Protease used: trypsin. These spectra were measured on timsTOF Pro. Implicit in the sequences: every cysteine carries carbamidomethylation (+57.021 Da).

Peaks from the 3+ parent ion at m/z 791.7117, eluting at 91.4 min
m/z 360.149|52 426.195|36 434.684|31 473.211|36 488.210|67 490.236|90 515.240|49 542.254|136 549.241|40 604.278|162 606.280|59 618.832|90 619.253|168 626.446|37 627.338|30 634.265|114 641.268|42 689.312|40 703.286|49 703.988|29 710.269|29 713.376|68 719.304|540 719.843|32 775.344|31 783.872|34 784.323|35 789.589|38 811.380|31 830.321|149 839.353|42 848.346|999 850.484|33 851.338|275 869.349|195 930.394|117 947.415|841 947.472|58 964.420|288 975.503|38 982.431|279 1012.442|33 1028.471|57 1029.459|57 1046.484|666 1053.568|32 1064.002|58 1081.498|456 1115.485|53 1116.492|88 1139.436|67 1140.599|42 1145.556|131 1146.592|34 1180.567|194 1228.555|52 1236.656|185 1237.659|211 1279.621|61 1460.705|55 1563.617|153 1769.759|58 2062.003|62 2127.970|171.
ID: FVPFDQMYSLVVVEDNNSNR
Posterior probability: 99%
Alternatives: n/a
Formula: C105H157N27O34S; Error: +1.1 ppm; Bonds covered: 9 of 19; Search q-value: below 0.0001; Residues the ladder does not order: F1-V2, P3-S9, N17-R20
Fragment assignments: y4-17 at 473.211; int(PFDQ) at 488.210; y4 at 490.236; y5 at 604.278; int(PFDQM) at 619.253; y6 at 719.304; y14-18^2 at 811.380; y7 at 848.346; y8-17 at 930.394; y8 at 947.415; y9-17 at 1029.459; y9 at 1046.484; y18^2 at 1064.002; b9 at 1115.485; y10 at 1145.556